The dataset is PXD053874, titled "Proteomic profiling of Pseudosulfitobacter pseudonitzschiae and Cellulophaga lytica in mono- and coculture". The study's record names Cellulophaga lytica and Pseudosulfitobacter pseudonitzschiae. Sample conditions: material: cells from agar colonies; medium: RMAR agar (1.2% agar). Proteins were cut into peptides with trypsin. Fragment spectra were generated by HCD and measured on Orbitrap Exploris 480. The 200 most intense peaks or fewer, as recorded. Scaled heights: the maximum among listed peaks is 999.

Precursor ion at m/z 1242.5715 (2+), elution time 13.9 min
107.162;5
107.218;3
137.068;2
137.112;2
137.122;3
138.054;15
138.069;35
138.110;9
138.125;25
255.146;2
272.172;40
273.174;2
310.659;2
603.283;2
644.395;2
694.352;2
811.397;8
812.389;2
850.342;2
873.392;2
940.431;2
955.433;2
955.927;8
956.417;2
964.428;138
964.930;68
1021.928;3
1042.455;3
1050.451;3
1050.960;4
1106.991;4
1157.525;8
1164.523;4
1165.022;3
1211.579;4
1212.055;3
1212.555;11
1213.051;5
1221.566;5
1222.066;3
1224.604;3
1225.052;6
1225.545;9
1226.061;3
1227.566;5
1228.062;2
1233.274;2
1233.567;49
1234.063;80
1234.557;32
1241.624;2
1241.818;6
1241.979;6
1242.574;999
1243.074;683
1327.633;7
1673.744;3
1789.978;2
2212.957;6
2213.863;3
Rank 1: SVVVGDHNYGEGSSREHAAMEPR
Confidence: very likely, 90%
Modifications: none; Precursor mass error: +1.5 ppm; Matched intensity: 92%; Backbone bonds with an ion: 10 of 22; Order not shown by the fragments: S1-V4, N8-E11, G12-R15, H17-A18, A19-M20, P22-R23
Annotation:
y2-NH3: 255.146
y2: 272.172
y2 13C: 273.174
y5: 603.283
b7: 694.352
y7: 811.397
y8: 940.431
y17-H2O 2+: 955.433
y17-NH3 2+: 955.927
y17 2+: 964.428
y17 2+ 13C: 964.930
y18 2+: 1021.928
b20 2+: 1042.455
y19 2+: 1050.451
y19 2+ 13C: 1050.960
b21 2+: 1106.991
b11: 1157.525
p-H2O 2+: 1233.567
p-H2O 2+ 13C: 1234.063
p-H2O 2+ 13C2: 1234.557
p 2+: 1242.574
p 2+ 13C: 1243.074
y12: 1327.633
b16: 1673.744
b21: 2212.957